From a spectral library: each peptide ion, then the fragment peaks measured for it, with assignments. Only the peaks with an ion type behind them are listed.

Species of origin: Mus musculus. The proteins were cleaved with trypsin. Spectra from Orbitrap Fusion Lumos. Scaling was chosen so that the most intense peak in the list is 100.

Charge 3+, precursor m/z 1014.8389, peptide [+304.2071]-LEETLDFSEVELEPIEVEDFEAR
[120.080,31] immonium F
[175.118,12] y1
[183.148,16] internal-PI-CO
[197.128,5] internal-TL-H2O
[199.071,5] internal-SE-H2O
[201.123,8] internal-LD-CO
[211.143,8] internal-PI
[215.138,7] internal-TL
[217.081,8] internal-SE
[217.096,4] internal-FS-H2O
[229.117,13] internal-LD
[235.107,7] internal-FS
[243.133,7] internal-EL
[246.155,19] y2
[263.102,4] internal-DF
[305.213,11] intact tag
[330.165,6] internal-TLD
[340.187,15] internal-LEP
[390.303,4] a1
[418.297,17] b1
[439.254,4] internal-PIEV
[522.266,34] y4
[547.340,16] b2
[637.293,11] y5
[676.382,32] b3
[683.323,4] internal-PIEVED
[759.418,27] b4-H2O
[766.335,9] y6
[777.429,47] b4
[862.516,4] a5
[865.402,16] y7
[872.502,19] b5-H2O
[890.512,29] b5
[976.434,4] y8-H2O
[987.529,12] b6-H2O
[994.445,17] y8
[1005.539,100] b6
[1107.527,7] y9
[1124.609,4] a7
[1152.606,16] b7
[1186.563,4] y10-H2O
[1204.580,99] y10
[1221.629,14] b8-H2O
[1239.638,12] b8
[1315.612,6] y11-H2O
[1333.622,18] y11
[1350.670,9] b9-H2O
[1368.679,14] b9
[1446.704,11] y12
[1575.748,8] y13
[1596.789,4] b11
Conf.: 0.99